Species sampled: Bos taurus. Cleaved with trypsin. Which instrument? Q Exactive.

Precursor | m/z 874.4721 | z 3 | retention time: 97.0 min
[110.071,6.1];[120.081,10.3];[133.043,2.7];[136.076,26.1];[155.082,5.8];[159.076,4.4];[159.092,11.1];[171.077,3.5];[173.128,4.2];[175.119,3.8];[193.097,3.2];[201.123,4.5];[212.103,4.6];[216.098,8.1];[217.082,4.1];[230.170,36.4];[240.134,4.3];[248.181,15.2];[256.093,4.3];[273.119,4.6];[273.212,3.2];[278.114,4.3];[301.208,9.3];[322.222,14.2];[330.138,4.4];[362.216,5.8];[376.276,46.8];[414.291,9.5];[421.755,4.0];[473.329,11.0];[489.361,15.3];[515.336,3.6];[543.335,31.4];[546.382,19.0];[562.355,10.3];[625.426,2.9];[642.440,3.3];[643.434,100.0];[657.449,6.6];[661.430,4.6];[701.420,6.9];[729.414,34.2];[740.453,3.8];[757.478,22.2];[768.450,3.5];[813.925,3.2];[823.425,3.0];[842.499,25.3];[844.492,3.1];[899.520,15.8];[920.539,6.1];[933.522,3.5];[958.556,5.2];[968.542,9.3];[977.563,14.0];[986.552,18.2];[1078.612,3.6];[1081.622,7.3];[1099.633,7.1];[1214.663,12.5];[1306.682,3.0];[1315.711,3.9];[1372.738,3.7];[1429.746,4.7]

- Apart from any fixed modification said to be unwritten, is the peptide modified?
  Affirmative: a TMT 6/10/11-plex tag on the N-terminus and a TMT 6/10/11-plex tag on K21.

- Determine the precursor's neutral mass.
  2620.394 Da [(m/z − 1.00728) × 3].

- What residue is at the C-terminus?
  K, that is, lysine.

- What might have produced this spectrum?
  (tmt)-ALEWLGSIDTGGNTGYNPGLK(tmt) (high, 99%)

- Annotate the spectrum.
  136.076 → imm. Y
155.082 → internal PG
159.076 → internal TG
159.092 → imm. W
173.128 → internal SI-CO
201.123 → internal SI
212.103 → internal NP
216.098 → internal NT
217.082 → internal DT
230.170 → tag ion
273.119 → internal GNT
273.212 → a1+
278.114 → internal YN
301.208 → b1+
322.222 → y4++
330.138 → internal TGGN
376.276 → y1+
414.291 → b2+
489.361 → y2+
515.336 → a3+
543.335 → b3+
546.382 → y3+
625.426 → y4-H2O+
643.434 → y4+
701.420 → a4+
729.414 → b4+
740.453 → y5-NH3+
757.478 → y5+
842.499 → b5+
899.520 → b6+
920.539 → y6+
958.556 → a7+
968.542 → b7-H2O+
977.563 → y7+
986.552 → b7+
1078.612 → y8+
1081.622 → b8-H2O+
1099.633 → b8+
1214.663 → b9+
1315.711 → b10+
1372.738 → b11+
1429.746 → b12+

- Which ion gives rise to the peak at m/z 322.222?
  The signal at m/z 322.222 corresponds to y4++, namely the last 4 residues (PGLK), charge 2+.

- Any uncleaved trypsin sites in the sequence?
  No missed cleavages.